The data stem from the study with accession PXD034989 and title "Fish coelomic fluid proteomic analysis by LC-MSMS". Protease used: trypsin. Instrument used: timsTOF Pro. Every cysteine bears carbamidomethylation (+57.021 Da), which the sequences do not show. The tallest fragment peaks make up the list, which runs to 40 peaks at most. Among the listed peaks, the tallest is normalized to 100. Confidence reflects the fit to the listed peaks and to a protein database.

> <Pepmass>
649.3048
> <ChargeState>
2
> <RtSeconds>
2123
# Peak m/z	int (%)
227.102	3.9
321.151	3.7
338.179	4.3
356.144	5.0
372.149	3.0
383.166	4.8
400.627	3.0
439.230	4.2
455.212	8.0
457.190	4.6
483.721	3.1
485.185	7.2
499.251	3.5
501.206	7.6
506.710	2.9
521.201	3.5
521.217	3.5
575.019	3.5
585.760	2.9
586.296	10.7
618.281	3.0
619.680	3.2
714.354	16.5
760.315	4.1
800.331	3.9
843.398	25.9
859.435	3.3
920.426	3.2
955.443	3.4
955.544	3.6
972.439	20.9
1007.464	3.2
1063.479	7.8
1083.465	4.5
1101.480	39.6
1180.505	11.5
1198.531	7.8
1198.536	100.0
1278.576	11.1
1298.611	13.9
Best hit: VPEEEQFTYR
Estimated probability: 99%
Error: -2.8 ppm
Intensity explained: 67%
Bonds covered: 8 of 9
Precursor neutral mass: 1296.595 Da
Residues whose order the peaks leave open: Y9-R10
Explained peaks:
338.179 y2
439.230 y3
586.296 y4
714.354 y5
843.398 y6
972.439 y7
1101.480 y8
1198.536 y9
455.212 b4
321.151 y2-NH3
1083.465 y8-H2O
227.102 internal PE
356.144 internal PEE
485.185 internal PEEE
760.315 internal PEEEQF